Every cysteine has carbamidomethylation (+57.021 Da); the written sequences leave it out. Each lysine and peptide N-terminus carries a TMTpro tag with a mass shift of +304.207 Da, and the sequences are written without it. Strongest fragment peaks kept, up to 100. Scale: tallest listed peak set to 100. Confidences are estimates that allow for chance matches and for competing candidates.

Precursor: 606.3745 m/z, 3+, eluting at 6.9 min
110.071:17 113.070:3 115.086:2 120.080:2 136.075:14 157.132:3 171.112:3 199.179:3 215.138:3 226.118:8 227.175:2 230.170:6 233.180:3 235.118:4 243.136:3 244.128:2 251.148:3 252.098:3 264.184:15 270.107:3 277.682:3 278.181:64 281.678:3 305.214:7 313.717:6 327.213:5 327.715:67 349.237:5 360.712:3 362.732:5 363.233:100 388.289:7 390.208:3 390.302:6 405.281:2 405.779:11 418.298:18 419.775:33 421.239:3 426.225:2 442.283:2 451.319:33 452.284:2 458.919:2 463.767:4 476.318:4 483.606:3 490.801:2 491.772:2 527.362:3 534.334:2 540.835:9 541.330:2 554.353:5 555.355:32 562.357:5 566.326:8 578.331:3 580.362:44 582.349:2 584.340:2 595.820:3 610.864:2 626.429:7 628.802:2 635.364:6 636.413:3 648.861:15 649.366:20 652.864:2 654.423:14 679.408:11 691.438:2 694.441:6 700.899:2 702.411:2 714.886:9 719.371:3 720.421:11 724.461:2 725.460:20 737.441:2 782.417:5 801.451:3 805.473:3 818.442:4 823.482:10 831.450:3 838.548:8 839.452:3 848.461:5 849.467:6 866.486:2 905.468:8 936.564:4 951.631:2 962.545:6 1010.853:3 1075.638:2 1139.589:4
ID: LHVAILER[Deamidated]EK - 90%
Mods: citrullination on R8
Formula: C70[13C]14H143N17[15N]4O22
Error: -2.8 ppm
Explained intensity: 63%
Bonds covered: 9 of 9
Protein match: Plectin (PLEC, Q15149)
Protein positions: 510-519
Species: Homo sapiens
Neutral mass: 1816.102 Da
Stretches of unproven order: none
Annotation: 451.319 [y1], 580.362 [y2], 737.441 [y3], 866.486 [y4], 582.349 [y7++], 418.298 [b1], 555.355 [b2], 278.181 [b2++], 654.423 [b3], 327.715 [b3++], 725.460 [b4], 363.233 [b4++], 838.548 [b5], 419.775 [b5++], 951.631 [b6], 476.318 [b6++], 540.835 [b7++], 281.678 [y2-H2O++], 720.421 [y3-NH3], 360.712 [y3-NH3++], 849.467 [y4-NH3], 962.545 [y5-NH3], 636.413 [b3-H2O], 610.864 [b8-NH3++], 390.302 [a1], 527.362 [a2], 626.429 [a3], 171.112 [internal VA], 199.179 [internal IL-CO], 227.175 [internal IL], 110.071 [immonium H], 305.214 [tag ion]

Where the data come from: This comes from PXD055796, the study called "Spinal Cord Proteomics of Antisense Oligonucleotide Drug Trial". Organism of origin: Homo sapiens. Post-mortem spinal cord tissue from C9orf72 ALS patients treated with the antisense oligonucleotide BIIB078, untreated C9orf72 ALS cases and controls was profiled by global proteomics to assess target engagement and proteome changes. Samples were TMT-multiplexed in two batches, each fractionated offline by high-pH reversed-phase chromatography. Experimental condition: run type: fraction series; material: spinal cord tissue; extract: high-pH reversed-phase peptide fraction; fraction: 05. Digestion protease: trypsin. Acquired on Orbitrap Astral with HCD.